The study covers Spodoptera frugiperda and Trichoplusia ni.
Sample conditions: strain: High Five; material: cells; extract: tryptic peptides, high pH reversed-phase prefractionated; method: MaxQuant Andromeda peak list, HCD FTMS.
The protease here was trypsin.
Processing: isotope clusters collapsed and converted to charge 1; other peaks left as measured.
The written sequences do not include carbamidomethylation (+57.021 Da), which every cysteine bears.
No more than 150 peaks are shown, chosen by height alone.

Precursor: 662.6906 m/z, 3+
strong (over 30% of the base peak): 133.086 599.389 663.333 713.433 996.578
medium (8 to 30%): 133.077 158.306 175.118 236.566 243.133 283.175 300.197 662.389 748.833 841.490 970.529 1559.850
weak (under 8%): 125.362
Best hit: IEMEITSLVEQNPTLLR
Probability: 0.90
Mods: none
Theoretical neutral mass: 1985.0503 Da
Error: -0.2 ppm
Backbone bonds with an ion: 6 of 16
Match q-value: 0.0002
Measured neutral mass: 1985.050 Da
Identified fragments: 175.118 [y1], 599.389 [y5], 300.197 [y5++], 713.433 [y6], 841.490 [y7], 970.529 [y8], 243.133 [b2]